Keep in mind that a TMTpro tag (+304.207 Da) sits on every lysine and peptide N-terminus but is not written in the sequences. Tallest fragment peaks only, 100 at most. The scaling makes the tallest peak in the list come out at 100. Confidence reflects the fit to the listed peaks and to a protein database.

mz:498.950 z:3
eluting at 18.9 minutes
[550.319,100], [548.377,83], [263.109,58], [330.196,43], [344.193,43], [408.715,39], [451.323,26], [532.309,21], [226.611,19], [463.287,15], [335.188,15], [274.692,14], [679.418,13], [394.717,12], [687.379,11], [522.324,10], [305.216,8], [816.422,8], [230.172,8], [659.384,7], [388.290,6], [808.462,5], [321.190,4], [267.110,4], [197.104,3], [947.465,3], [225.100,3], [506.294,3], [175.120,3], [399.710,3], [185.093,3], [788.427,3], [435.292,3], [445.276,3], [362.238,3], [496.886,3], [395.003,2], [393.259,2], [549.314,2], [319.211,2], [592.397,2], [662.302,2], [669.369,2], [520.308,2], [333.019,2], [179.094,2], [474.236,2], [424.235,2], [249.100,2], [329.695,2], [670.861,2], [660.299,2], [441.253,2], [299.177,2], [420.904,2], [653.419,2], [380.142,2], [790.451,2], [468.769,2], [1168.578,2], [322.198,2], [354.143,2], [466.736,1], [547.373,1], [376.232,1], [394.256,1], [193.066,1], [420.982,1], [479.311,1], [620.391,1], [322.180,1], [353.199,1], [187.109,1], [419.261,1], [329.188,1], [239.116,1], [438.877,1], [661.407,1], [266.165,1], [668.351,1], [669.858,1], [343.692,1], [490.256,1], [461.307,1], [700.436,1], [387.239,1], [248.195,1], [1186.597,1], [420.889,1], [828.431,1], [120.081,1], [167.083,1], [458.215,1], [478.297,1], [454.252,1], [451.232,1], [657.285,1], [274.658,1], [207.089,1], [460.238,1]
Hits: {"GTSHEMPK": "very strong"}
Mods: only the fixed ones
Calculated monoisotopic mass: 1493.8157 Da
Intensity explained: 65%
From protein: Kinesin-like protein KIF3B (Kif3b, Q61771)
Location: 48-55
Order not fixed by the main ion series: none
Fragment ions:
* 197.104 = SH-CO internal
* 207.089 = SH-H2O internal
* 225.100 = SH internal
* 239.116 = HE-CO internal
* 249.100 = HE-H2O internal
* 267.110 = HE internal
* 274.692 = y2²⁺
* 305.216 = whole tag
* 335.188 = b4-H2O²⁺
* 344.193 = b4²⁺
* 354.143 = SHE internal
* 362.238 = b1
* 399.710 = b5-H2O²⁺
* 408.715 = b5²⁺
* 435.292 = a2
* 445.276 = b2-H2O
* 451.323 = y1
* 463.287 = b2
* 474.236 = b6²⁺
* 522.324 = a3
* 532.309 = b3-H2O
* 548.377 = y2
* 550.319 = b3
* 659.384 = a4
* 661.407 = y3-H2O
* 669.369 = b4-H2O
* 679.418 = y3
* 687.379 = b4
* 788.427 = a5
* 790.451 = y4-H2O
* 808.462 = y4
* 816.422 = b5
* 947.465 = b6

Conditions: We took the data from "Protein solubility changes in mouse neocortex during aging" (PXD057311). Taxon: Mus musculus. Sample details: run type: fraction series; material: neocortex; fraction: basic pH fraction 64. The enzyme used for digestion was trypsin. Instrument: Orbitrap Exploris 480; fragmentation: HCD.